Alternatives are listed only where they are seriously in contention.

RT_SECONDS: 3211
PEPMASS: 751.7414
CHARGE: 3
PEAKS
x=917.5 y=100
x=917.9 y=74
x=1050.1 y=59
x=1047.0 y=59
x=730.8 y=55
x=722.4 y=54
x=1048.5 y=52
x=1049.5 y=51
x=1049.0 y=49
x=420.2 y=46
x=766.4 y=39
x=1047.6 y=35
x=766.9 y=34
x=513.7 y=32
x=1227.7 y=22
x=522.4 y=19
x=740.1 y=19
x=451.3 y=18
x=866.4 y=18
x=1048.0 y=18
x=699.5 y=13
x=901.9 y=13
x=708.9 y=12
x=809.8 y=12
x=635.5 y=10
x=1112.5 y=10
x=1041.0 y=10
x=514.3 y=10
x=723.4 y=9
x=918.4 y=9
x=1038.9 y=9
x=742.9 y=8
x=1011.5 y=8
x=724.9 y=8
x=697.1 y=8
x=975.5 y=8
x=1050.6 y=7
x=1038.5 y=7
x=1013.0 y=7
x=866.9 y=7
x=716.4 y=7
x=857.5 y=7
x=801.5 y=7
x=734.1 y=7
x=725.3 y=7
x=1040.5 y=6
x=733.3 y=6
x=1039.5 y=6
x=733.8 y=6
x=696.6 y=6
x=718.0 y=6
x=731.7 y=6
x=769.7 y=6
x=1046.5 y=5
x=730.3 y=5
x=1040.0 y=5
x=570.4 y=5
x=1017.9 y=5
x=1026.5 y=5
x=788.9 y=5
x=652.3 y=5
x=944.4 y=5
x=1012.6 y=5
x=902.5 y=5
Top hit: [TMTpro]-DTRPHDIYNDSLAK[TMTpro] 99%
Elemental formula: C86[13C]14H159N23[15N]4O31; Theoretical neutral mass: 2252.2046 Da; Precursor mass error: -1.0 ppm; Share of listed intensity explained: 36%; Bonds covered: 9 of 13; Species: Streptomyces formicae; Measured neutral mass: 2252.202 Da
What each peak is: b1 420.2; y1 451.3; b6++ 513.7; y2 522.4; b7++ 570.4; y3 635.5; b9++ 708.9; y4 722.4; y4 M+1 723.4; b10++ 766.4; y11++ 788.9; b11++ 809.8; b12++ 866.4; b13++ 901.9; y13++ 917.5; b6 1026.5; y8 1227.7

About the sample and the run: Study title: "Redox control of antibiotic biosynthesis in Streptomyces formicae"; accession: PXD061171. Species sampled: Streptomyces formicae. The sample: material: whole-cell biomass; medium: SFM agar; time: 5 days growth. Digestion protease: trypsin. For these measurements the instrument was Orbitrap Eclipse and fragmentation was done by CID. Fragments were measured at unit resolution, so match them within 0.5 m/z.